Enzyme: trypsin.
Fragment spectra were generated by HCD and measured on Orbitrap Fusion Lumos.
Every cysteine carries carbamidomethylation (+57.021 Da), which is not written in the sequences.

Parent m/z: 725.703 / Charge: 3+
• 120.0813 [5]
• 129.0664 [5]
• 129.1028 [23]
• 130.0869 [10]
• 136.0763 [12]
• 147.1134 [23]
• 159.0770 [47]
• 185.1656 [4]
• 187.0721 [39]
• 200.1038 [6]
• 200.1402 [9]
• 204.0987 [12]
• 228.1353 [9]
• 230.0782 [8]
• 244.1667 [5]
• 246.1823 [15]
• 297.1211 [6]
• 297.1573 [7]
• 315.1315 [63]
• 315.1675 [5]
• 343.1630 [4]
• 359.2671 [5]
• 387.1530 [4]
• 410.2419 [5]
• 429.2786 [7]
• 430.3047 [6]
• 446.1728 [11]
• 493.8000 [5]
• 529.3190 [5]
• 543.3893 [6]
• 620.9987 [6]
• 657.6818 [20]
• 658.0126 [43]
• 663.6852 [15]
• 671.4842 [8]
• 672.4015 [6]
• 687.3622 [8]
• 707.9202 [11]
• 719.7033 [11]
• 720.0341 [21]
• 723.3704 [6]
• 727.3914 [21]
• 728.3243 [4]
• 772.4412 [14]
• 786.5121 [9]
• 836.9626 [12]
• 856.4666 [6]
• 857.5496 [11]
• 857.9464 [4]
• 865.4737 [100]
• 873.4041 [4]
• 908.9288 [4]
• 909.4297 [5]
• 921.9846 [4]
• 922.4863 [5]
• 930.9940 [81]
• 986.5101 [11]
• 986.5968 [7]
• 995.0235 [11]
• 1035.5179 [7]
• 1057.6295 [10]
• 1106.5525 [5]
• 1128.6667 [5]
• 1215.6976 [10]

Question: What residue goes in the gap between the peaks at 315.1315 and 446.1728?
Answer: Taking the difference yields 131.0413, in agreement with methionine (M), residue mass 131.0405.

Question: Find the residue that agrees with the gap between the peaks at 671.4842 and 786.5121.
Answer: The residue mass of aspartate (D) is 115.0269, which matches the gap of 115.0279.

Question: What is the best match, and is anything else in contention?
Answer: DAQMGEEAKSAAEADKLAIVK
Confidence: near certain

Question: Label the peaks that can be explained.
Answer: y1-H2O at 129.1028 | y1-NH3 at 130.0869 | y1 at 147.1134 | a2 at 159.0770 | b2 at 187.0721 | int(AQ) at 200.1038 | int(AK) at 200.1402 | y2 at 246.1823 | b3-H2O at 297.1211 | b3 at 315.1315 | int(ADK) at 315.1675 | int(AAEA) at 343.1630 | y3 at 359.2671 | int(GEEA) at 387.1530 | y8++ at 429.2786 | y4 at 430.3047 | b4 at 446.1728 | y9++ at 493.8000 | y10++ at 529.3190 | y5 at 543.3893 | y18+++ at 620.9987 | y19+++ at 663.6852 | y6 at 671.4842 | y13++ at 672.4015 | y20+++ at 687.3622 | y14++ at 707.9202 | prec-H2O+++ at 719.7033 | prec-NH3+++ at 720.0341 | y15++ at 772.4412 | y7 at 786.5121 | y16++ at 836.9626 | y17-H2O++ at 856.4666 | y8 at 857.5496 | y17++ at 865.4737 | b17++ at 873.4041 | b18++ at 908.9288 | b18++ 13C at 909.4297 | y18-H2O++ at 921.9846 | y18-NH3++ at 922.4863 | y18++ at 930.9940 | y19-NH3++ at 986.5101 | y9 at 986.5968 | y19++ at 995.0235 | y10 at 1057.6295 | y11 at 1128.6667 | y12 at 1215.6976